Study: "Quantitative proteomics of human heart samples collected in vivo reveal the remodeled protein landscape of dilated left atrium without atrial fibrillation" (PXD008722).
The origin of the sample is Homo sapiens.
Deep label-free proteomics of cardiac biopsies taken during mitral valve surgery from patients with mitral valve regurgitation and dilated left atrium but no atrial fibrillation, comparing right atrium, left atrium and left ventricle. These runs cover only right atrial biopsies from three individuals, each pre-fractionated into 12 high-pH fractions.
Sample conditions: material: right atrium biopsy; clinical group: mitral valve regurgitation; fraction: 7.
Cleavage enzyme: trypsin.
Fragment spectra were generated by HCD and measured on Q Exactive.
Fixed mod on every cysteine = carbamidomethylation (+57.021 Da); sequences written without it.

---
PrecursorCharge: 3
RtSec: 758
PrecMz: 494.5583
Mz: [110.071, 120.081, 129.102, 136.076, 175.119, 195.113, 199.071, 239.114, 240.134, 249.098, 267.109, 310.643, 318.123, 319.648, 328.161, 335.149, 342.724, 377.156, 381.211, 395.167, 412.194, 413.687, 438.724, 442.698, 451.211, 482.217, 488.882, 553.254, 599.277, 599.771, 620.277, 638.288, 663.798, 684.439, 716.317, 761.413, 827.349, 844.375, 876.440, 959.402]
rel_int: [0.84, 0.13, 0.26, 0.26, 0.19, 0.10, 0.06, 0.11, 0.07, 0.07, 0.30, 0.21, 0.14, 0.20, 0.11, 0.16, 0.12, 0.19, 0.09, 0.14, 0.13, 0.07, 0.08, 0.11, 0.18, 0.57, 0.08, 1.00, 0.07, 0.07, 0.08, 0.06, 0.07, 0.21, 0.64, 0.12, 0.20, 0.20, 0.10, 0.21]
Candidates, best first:
  HEQKDQYAFCR 99%
Theoretical neutral mass: 1480.6517 Da
Matched intensity: 77%
Bonds covered: 9 of 10
Protein: Triadin (TRDN, Q13061)
Taxon: Homo sapiens
Order not shown by the fragments: H1-E2
Interpreted peaks: y1 +R (175.12), y2 +C (335.15), y3 +F (482.22), y4 +A (553.25), y5 +Y (716.32), y6 +Q (844.38), y7 +D (959.40), b2 +HE (267.11), b3 +Q (395.17), b5 +KD (638.29), b5^2 (319.65), y2-NH3 (318.12), y6-NH3 (827.35), y9-H2O^2 (599.28), y9-NH3^2 (599.77), y10-H2O^2 (663.80), b2-H2O (249.10), b3-H2O (377.16), b5-H2O (620.28), b5-H2O^2 (310.64), a2 (239.11), p-NH3^3 (488.88), immonium H (110.07), immonium F (120.08), immonium Y (136.08)